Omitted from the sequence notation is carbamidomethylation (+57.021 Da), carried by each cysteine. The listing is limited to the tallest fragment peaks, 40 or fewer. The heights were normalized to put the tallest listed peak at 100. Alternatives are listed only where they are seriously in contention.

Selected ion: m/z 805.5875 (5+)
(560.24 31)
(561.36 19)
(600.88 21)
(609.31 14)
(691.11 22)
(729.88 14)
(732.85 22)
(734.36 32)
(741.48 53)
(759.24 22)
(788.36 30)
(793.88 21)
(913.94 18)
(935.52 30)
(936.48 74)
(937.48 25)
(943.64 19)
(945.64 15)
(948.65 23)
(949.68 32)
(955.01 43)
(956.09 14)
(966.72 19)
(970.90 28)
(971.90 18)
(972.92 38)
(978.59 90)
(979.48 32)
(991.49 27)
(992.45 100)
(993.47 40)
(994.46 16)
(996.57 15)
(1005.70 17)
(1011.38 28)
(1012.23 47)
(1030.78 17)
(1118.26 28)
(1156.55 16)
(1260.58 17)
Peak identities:
y(4) 560.24
y(6) 788.36
y(7) 935.52
y(8) 992.45
y(24)^3 936.48
b(8) 991.49
b(10)^2 609.31
b(12)^2 741.48
b(24)^3 955.01
b(25)^3 978.59
a(6) 734.36
y(8) M+1 993.47
What it could be:
1. WVHPEIDNPEYTPDSNLYKYDDIGAVGFDLWQVK (highly likely)
PTMs: none; Elemental formula: C187H263N43O57; Calculated monoisotopic mass: 4022.9003 Da; Precursor error: +0.2 ppm; Intensity explained: 48%; Bonds covered: 9 of 33; Order not shown by the fragments: W1-N8, P9-E10, Y11-T12, P13-G24, D29-L30, W31-K34

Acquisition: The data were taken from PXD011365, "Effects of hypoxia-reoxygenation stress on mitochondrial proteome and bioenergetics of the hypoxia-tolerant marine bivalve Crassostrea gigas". The sample is from Magallana gigas. Sample details: material: gill mitochondria; extract: phosphoprotein-enriched mitochondrial proteins. Enzyme used for proteolysis: trypsin. Fragment masses are of low resolution, good to about 0.5 m/z.